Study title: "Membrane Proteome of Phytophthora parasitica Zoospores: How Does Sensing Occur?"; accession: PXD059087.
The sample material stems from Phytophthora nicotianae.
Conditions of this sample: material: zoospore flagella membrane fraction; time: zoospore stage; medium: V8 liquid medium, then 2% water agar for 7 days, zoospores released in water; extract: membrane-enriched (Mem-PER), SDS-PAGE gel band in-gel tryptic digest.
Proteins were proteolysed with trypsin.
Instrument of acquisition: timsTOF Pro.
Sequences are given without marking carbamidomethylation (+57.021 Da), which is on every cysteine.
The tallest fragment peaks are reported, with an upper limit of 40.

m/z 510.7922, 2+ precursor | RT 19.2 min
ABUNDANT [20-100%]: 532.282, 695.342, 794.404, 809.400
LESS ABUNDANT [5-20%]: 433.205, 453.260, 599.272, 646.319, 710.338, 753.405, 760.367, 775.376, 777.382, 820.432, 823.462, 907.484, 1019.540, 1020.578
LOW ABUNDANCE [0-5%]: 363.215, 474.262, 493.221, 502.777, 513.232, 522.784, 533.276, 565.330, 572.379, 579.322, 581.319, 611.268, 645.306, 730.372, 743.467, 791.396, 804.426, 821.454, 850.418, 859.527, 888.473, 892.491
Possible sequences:
  LIVYVGNDK, probability 0.99
Modified residues: none | Molecular formula: C47H77N11O14 | Calculated monoisotopic mass: 1019.5651 Da | Matched intensity: 52% | Precursor neutral mass: 1019.570 Da
Annotation: 433.205 y4 | 532.282 y5 | 695.342 y6 | 777.382 y7-NH3 | 794.404 y7 | 907.484 y8 | 1020.578 precursor